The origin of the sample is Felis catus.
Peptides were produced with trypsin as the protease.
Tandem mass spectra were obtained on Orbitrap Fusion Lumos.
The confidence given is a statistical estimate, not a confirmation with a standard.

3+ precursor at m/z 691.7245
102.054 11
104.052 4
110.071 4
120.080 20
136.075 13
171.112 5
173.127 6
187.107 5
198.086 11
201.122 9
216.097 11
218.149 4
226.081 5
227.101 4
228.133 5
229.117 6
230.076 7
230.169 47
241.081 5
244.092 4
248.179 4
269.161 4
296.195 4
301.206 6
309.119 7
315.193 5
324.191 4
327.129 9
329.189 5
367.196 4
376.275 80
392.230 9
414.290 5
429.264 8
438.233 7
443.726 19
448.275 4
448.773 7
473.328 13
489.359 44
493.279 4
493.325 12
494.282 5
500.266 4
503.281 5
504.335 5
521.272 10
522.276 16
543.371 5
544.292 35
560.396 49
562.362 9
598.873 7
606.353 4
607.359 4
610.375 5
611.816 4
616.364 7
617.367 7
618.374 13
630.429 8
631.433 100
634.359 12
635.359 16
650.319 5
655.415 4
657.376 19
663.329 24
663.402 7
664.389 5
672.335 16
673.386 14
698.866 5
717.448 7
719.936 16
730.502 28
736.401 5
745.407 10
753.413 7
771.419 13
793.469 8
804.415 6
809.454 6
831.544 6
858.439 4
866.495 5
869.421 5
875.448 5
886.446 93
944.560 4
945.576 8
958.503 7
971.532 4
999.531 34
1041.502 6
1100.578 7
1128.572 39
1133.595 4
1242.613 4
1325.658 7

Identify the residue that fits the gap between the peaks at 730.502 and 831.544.
The gap amounts to 101.042; the matching residue is threonine (T) at residue mass 101.048.

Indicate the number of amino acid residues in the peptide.
It has 15 residues.

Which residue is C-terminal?
It is lysine (K).

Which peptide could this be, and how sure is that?
(+229.16)-AQDLNDLENTVAALK(+229.16) - 0.99

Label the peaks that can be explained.
- y4, 631.433
- b6, 886.446
- y1, 376.275
- y3, 560.396
- tag ion, 230.169
- y2, 489.359
- b8, 1128.572
- b3, 544.292
- b7, 999.531
- y5, 730.502
- b4, 657.376
- b5, 771.419
- int NT-H2O, 198.086
- int NT, 216.097
- immonium E, 102.054
- int TV, 201.122
- b2, 429.264
- b10-H2O, 1325.658
- a8, 1100.578
- int ND, 230.076
- b5-H2O, 753.413
- int TV-CO, 173.127
- y6, 831.544
- b1, 301.206
- int DL, 229.117
- int VA, 171.112
- y3-NH3, 543.371
- int LN, 228.133
- b6-NH3, 869.421
- a7, 971.532
- int QD, 244.092
- b9, 1242.613

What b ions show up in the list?
b1, b2, b3, b4, b5, b6, b7, b8 and b9.

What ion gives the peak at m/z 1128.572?
The peak at m/z 1128.572 is the ion b8, which here means the first 8 residues (AQDLNDLE), charge 1+.